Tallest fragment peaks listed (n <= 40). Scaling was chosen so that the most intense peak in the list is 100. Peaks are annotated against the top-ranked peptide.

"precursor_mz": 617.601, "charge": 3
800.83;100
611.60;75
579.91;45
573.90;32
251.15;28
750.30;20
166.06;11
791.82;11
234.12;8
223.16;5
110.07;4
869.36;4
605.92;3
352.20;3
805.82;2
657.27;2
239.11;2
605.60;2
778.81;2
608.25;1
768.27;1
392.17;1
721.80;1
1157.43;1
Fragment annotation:
y13^2+: 800.83
p-H2O^3+: 611.60
y14^3+: 579.91
b2: 251.15
y12^2+: 750.30
y13-H2O^2+: 791.82
a2: 223.16
imm H: 110.07
y14^2+: 869.36
b3: 352.20
y10^2+: 657.27
internal HT: 239.11
y5: 608.25
y6: 768.27
y3: 392.17
y11^2+: 721.80
y9: 1157.43
Sequences that fit:
* IHTGERPYEC(+57.02)SEC(+57.02)GR | 0.99
Modified residues: carbamidomethylation on C10 and carbamidomethylation on C13
Formula: C74H115N25O27S2
Cleavages seen: 9 of 14
Residues whose order the peaks leave open: P7-E9, S11-E12, C13-R15

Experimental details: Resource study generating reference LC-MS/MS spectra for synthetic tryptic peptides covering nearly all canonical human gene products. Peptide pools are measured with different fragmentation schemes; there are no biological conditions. Sample details: run type: standard. Peptide fragmentation: HCD. These are synthetic peptides, not a digest.